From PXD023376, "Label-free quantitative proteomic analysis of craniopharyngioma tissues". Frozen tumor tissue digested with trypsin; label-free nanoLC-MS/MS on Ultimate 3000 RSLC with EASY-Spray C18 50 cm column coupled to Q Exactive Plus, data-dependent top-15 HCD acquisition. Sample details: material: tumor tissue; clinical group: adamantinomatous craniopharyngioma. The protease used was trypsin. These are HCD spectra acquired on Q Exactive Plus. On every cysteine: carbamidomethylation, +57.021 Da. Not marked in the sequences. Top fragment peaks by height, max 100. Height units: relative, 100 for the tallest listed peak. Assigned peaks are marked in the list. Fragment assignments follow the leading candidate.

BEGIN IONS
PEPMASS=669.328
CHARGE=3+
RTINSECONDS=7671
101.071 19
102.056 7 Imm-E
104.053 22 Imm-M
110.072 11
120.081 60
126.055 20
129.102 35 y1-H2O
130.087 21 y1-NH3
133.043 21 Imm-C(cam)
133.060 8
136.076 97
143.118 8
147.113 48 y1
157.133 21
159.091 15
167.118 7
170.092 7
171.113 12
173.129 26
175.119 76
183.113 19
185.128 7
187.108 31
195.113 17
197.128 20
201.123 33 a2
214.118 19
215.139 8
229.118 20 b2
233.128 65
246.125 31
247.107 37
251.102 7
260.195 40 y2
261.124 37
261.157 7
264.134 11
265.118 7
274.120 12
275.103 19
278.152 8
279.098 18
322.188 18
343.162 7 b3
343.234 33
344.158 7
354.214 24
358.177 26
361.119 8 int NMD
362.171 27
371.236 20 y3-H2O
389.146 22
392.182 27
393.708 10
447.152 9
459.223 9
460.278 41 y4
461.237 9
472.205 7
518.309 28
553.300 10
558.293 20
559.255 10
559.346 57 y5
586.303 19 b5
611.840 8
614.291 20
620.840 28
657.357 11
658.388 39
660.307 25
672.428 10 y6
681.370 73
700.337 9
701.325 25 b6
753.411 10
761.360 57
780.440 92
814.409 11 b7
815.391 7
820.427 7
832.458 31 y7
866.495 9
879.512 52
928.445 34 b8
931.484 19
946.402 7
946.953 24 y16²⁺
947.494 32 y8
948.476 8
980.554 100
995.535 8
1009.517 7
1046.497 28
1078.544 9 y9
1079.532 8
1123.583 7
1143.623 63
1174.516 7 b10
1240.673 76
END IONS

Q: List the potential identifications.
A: LDNSRDLNMDCIVAEIK
ID confidence: near certain
Likely also present: PPYTVVYFPVR/2 at m/z 669.37, with 175.119 (y1), 195.113 (b2), 358.177 (b3), 459.223 (b4), 518.309 (y4), 558.293 (b5), 681.370 (y5), 780.440 (y6), 820.427 (b7), 879.512 (y7), 980.554 (y8), 1143.623 (y9), 1240.673 (y10)